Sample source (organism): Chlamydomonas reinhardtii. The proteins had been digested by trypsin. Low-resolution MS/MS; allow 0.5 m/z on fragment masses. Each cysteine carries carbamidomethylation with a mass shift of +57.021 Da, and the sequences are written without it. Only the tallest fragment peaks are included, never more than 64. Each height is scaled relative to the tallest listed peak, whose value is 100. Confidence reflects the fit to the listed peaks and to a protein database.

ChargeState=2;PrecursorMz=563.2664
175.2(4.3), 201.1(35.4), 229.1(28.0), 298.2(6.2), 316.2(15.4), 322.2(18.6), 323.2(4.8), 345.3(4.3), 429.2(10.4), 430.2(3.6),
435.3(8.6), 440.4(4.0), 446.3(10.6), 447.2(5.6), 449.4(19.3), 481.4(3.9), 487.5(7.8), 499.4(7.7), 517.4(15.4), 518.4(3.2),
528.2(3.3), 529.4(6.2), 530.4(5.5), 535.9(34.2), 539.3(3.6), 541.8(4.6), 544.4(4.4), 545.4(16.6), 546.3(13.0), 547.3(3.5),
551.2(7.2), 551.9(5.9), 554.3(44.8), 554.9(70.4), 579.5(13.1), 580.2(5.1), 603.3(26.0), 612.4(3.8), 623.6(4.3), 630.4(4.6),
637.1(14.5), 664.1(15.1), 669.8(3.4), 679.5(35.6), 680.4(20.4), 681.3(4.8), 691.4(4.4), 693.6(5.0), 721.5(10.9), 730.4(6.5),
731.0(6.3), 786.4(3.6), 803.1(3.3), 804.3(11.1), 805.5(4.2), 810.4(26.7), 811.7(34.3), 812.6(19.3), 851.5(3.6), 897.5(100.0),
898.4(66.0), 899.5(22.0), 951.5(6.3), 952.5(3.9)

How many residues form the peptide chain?
The peptide has 9 residues.

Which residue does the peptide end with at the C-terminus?
Arginine [R].

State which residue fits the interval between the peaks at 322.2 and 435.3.
A difference of 113.1 is observed; it matches leucine or isoleucine (L/I), residue mass 113.1.

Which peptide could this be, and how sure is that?
  DLSMDEIFR (99%)

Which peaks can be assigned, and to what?
| m/z | ion |
|---|---|
| 175.2 | y1 |
| 322.2 | y2 |
| 435.3 | y3 |
| 679.5 | y5 |
| 810.4 | y6 |
| 897.5 | y7 |
| 449.4 | y7²⁺ |
| 229.1 | b2 |
| 316.2 | b3 |
| 447.2 | b4 |
| 691.4 | b6 |
| 804.3 | b7 |
| 951.5 | b8 |
| 298.2 | b3-H2O |
| 429.2 | b4-H2O |
| 786.4 | b7-H2O |
| 201.1 | a2 |
| 554.3 | precursor-H2O²⁺ |
| 430.2 | b4-H2O iso1 |
| 680.4 | y5 iso1 |
| 805.5 | b7 iso1 |
| 898.4 | y7 iso1 |
| 952.5 | b8 iso1 |